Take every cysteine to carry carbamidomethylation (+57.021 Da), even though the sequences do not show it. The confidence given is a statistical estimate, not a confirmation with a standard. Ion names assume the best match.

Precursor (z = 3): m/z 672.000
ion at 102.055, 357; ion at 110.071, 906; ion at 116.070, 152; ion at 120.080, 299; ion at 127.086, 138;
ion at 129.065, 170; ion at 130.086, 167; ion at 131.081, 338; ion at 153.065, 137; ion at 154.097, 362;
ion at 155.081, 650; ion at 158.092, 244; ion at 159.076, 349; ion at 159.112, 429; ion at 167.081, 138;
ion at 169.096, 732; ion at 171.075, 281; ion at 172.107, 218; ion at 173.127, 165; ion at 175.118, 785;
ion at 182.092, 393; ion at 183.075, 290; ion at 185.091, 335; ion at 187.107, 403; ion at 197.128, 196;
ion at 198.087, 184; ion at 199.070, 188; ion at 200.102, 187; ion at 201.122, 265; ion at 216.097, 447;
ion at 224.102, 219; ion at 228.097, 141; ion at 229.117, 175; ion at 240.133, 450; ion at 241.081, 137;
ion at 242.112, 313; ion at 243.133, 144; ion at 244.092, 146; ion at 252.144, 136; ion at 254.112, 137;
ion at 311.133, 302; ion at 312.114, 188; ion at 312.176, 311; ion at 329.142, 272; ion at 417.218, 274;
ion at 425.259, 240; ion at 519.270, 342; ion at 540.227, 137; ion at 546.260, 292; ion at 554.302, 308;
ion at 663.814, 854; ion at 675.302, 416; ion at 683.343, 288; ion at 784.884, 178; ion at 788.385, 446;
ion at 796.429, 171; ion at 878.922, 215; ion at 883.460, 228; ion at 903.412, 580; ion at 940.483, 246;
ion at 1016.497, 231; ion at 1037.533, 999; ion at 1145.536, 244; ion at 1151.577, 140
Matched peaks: 175.118 is y1, 312.176 is y2, 425.259 is y3, 554.302 is y4, 683.343 is y5, 796.429 is y6, 883.460 is y7, 940.483 is y8, 1037.533 is y9, 519.270 is y9²⁺, 1151.577 is y10, 784.884 is y14²⁺, 878.922 is y16²⁺, 187.107 is b2, 158.092 is y1-NH3, 169.096 is b2-H2O, 240.133 is b3-H2O, 159.112 is a2, 224.102 is int. PGS-H2O, 242.112 is int. PGS, 102.055 is Imm-E, 110.071 is Imm-H
Peptide call: VSASTTTNTNPGSLEEIHR, 0.99
Mods: none; Elemental formula: C82H136N26O33; Monoisotopic mass: 2012.9763 Da; Source protein: BMA-TOMM-40 (bma-tomm-40, A0A0K0J5D0); Position in protein: 30-48; Species: Brugia malayi; Measured neutral mass: 2012.978 Da

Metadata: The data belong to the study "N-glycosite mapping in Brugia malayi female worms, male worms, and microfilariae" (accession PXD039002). Sample: Brugia malayi. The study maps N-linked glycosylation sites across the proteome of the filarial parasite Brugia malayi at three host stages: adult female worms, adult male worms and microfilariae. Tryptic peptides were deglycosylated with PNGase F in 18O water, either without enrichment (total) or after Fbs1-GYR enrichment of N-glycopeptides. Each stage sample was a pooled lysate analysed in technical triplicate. Experimental condition: material: microfilariae; time: microfilariae; treatment: PNGase F deglycosylation in 18O water; extract: total tryptic peptides (no enrichment). The proteins underwent trypsin digestion. The instrument in this experiment was Q Exactive; ions were fragmented by HCD.